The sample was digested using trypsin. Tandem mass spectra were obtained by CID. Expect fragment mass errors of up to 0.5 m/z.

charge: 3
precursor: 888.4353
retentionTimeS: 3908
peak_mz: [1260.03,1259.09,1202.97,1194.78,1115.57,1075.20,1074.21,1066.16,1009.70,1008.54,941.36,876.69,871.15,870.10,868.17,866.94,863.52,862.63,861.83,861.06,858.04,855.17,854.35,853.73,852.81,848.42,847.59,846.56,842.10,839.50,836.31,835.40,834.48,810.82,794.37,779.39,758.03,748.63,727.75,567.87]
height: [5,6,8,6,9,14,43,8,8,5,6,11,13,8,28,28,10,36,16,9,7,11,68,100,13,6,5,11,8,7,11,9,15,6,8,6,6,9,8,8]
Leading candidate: [+57.0215]-LQRELEDATETADAMNREVSSLK
Estimated confidence: 0.25
Other candidates: LQRELE[+57.0215]DATETADAMNREVSSLK 0.05
Measured neutral mass: 2662.284 Da
Peak annotations (top candidate):
- y10^2, 567.87
- y16^2, 861.83
- b7, 941.36
- b18^2, 1066.16
- b19^2 +V, 1115.57
- b21^2 +SS, 1202.97
- b22^2 +L, 1259.09